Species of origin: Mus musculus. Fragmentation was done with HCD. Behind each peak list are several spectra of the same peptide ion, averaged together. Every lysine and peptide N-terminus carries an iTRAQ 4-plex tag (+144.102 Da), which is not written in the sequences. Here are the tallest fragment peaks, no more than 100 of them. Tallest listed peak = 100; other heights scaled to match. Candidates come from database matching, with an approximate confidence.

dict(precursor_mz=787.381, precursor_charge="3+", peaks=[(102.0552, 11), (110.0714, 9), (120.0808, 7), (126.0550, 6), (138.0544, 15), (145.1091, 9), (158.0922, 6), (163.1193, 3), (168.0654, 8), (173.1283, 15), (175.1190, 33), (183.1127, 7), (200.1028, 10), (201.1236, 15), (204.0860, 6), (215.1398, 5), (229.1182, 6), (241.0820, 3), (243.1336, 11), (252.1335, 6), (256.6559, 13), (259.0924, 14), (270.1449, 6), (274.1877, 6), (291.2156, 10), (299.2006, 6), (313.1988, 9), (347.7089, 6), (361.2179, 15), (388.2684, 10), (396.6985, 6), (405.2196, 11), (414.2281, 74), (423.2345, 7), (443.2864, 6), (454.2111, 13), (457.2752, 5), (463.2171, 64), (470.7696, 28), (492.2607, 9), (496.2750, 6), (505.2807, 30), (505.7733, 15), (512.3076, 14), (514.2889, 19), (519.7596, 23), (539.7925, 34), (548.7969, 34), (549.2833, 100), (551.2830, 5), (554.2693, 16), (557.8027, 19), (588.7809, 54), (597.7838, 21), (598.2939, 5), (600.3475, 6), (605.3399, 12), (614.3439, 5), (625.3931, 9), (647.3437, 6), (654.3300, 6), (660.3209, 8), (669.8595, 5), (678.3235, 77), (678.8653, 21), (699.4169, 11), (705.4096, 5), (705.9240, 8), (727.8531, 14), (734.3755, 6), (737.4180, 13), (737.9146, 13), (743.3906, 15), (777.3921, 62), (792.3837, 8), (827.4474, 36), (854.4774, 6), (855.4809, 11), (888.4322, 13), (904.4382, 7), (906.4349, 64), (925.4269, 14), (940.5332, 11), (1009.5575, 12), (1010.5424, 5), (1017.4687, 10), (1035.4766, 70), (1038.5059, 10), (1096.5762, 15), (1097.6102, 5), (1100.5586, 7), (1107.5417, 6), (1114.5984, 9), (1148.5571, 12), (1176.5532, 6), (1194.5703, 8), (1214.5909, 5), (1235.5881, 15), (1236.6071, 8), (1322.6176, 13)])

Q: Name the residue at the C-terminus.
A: R, that is, arginine.

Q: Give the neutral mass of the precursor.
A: The neutral mass is 2359.121 Da, from (m/z − 1.00728) × 3.

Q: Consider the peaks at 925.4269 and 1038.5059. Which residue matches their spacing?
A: The spacing comes out at 113.0790. That corresponds to leucine or isoleucine (L/I), residue mass 113.0841.

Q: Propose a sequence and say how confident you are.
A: ARAS[Phospho]LSDLSSLEEVEGMSVR (99%)

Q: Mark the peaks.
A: 102.0552 -> immonium E, 145.1091 -> whole tag, 158.0922 -> y1-NH3, 173.1283 -> int(LS-CO), 175.1190 -> y1, 183.1127 -> int(LS-H2O), 201.1236 -> int(LS), 215.1398 -> int(LE-CO), 229.1182 -> int(DL), 241.0820 -> int(EE-H2O), 243.1336 -> int(LE), 256.6559 -> b4-H3PO4^2, 259.0924 -> int(EE), 274.1877 -> y2, 313.1988 -> b5-H3PO4^2, 361.2179 -> y3, 396.6985 -> b6-H2O^2, 414.2281 -> b7-H3PO4^2, 443.2864 -> b3, 454.2111 -> b7-H2O^2, 463.2171 -> b7^2, 470.7696 -> b8-H3PO4^2, 492.2607 -> y4, 512.3076 -> b4-H3PO4, 514.2889 -> b9-H3PO4^2, 519.7596 -> b8^2, 549.2833 -> y5, 554.2693 -> b9-H2O^2, 557.8027 -> b10-H3PO4^2, 597.7838 -> b10-H2O^2, 598.2939 -> b10-H2O^2 isotope, 614.3439 -> b11-H3PO4^2, 625.3931 -> b5-H3PO4, 654.3300 -> b11-H2O^2, 660.3209 -> y6-H2O, 678.3235 -> y6, 678.8653 -> b12-H3PO4^2, 727.8531 -> b12^2, 743.3906 -> b13-H3PO4^2, 777.3921 -> y7, 792.3837 -> b13^2, 827.4474 -> b7-H3PO4, 888.4322 -> y8-H2O, 906.4349 -> y8, 925.4269 -> b7, 940.5332 -> b8-H3PO4, 1017.4687 -> y9-H2O, 1035.4766 -> y9, 1038.5059 -> b8, 1107.5417 -> b9-H2O, 1114.5984 -> b10-H3PO4, 1148.5571 -> y10, 1194.5703 -> b10-H2O, 1235.5881 -> y11, 1236.6071 -> y11 isotope, 1322.6176 -> y12